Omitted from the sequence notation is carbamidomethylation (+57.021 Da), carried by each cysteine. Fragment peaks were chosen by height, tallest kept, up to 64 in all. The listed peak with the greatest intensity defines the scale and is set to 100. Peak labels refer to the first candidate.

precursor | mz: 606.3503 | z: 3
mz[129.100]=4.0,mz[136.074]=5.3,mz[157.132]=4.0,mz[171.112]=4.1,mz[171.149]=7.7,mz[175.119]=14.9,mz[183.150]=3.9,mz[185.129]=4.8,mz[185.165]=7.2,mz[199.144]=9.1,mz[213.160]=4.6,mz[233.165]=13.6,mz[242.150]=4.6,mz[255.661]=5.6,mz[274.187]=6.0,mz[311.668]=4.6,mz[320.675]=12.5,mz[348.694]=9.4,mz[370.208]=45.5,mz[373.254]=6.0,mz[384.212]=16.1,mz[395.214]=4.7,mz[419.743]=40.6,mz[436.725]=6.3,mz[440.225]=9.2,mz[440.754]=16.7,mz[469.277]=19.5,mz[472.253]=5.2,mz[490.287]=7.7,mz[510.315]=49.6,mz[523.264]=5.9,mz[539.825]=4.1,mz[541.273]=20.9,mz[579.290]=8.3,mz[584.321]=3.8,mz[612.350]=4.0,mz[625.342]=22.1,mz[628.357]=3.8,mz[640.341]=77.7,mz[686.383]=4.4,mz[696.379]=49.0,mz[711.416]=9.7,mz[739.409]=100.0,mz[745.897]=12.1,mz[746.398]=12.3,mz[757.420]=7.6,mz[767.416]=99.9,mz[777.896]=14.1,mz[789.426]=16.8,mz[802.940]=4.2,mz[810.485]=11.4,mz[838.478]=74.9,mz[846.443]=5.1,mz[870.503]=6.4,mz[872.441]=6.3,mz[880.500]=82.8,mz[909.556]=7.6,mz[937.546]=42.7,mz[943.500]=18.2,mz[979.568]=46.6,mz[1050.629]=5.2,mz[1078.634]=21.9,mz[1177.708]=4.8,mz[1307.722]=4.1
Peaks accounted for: {"175.12": "y1", "274.19": "y2", "373.25": "y3", "510.32": "y4", "255.66": "y4++", "625.34": "y5", "696.38": "y6", "348.69": "y6++", "767.42": "y7", "384.21": "y7++", "880.50": "y8", "440.75": "y8++", "979.57": "y9", "490.29": "y9++", "1078.63": "y10", "539.83": "y10++", "1177.71": "y11", "440.23": "b4", "541.27": "b5", "640.34": "b6", "320.68": "b6++", "739.41": "b7", "370.21": "b7++", "838.48": "b8", "419.74": "b8++", "937.55": "b9", "469.28": "b9++", "1050.63": "b10", "1307.72": "b13", "523.26": "b5-H2O", "311.67": "b6-H2O++", "612.35": "a6", "711.42": "a7", "810.49": "a8", "909.56": "a9", "171.15": "int(VV-CO)", "185.13": "int(LA)", "185.17": "int(VL-CO)", "199.14": "int(VV)", "213.16": "int(VL)"}
Matches:
1) RAPDTVVVVLAADHVVR (99%)
PTMs: none | Formula: C80H137N25O23 | Theoretical neutral mass: 1816.0319 Da | Share of listed intensity explained: 85% | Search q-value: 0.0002 | From protein: mannose-1-phosphate guanylyltransferase (manC, A0A9W6GQL5)

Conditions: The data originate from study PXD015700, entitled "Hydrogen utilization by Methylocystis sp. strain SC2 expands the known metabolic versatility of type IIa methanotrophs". The sample material stems from Methylocystis hydrogenophila. Experimental condition: strain: SC2; material: cells. Digestion was done with trypsin. Which instrument? Q Exactive.